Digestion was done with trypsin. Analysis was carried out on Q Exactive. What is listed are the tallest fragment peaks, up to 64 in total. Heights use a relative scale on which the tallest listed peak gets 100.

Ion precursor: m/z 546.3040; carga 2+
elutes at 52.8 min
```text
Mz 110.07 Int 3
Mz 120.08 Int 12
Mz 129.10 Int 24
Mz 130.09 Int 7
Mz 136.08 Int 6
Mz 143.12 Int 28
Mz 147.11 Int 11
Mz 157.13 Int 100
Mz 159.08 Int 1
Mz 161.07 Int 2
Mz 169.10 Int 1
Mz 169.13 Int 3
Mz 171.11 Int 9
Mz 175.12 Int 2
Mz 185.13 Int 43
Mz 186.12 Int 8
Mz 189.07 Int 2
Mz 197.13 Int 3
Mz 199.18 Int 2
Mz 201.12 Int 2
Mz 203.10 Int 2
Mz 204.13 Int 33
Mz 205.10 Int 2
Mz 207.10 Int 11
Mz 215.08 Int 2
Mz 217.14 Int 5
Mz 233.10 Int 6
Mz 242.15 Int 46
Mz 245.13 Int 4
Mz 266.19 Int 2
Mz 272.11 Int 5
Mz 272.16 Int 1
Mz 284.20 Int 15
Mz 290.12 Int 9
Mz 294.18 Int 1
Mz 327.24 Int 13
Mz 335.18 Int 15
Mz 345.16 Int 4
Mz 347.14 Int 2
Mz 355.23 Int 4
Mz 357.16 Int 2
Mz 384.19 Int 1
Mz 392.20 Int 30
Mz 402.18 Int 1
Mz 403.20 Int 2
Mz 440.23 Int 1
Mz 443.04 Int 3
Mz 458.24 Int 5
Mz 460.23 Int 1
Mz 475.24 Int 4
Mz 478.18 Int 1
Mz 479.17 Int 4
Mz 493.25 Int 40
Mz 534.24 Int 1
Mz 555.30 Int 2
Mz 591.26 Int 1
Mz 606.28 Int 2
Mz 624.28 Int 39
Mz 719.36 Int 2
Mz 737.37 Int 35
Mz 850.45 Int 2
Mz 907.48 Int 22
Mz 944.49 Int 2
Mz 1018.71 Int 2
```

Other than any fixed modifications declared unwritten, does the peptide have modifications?
The answer is no.

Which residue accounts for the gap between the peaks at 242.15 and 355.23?
They sit 113.08 apart, and that matches leucine or isoleucine (L/I) (residue mass 113.08).

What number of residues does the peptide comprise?
The peptide is 11 residues long.

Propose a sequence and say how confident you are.
ALGIIMTGMGK
Confidence in the match: 0.99

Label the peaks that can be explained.
147.11 -> y_1, 204.13 -> y_2, 335.18 -> y_3, 392.20 -> y_4, 493.25 -> y_5, 624.28 -> y_6, 737.37 -> y_7, 850.45 -> y_8, 907.48 -> y_9, 185.13 -> b_2, 242.15 -> b_3, 355.23 -> b_4, 129.10 -> y_1-H2O, 130.09 -> y_1-NH3, 186.12 -> y_2-H2O, 475.24 -> y_5-H2O, 606.28 -> y_6-H2O, 719.36 -> y_7-H2O, 157.13 -> a_2, 327.24 -> a_4, 143.12 -> LG-CO internal, 159.08 -> TG internal, 161.07 -> GM-CO internal, 171.11 -> LG internal, 189.07 -> GM internal, 205.10 -> MT-CO internal, 215.08 -> MT-H2O internal, 217.14 -> IM-CO internal, 233.10 -> MT internal, 245.13 -> IM internal, 272.11 -> MTG-H2O internal, 284.20 -> LGI internal, 290.12 -> MTG internal, 347.14 -> TGMG internal, 403.20 -> IMTG internal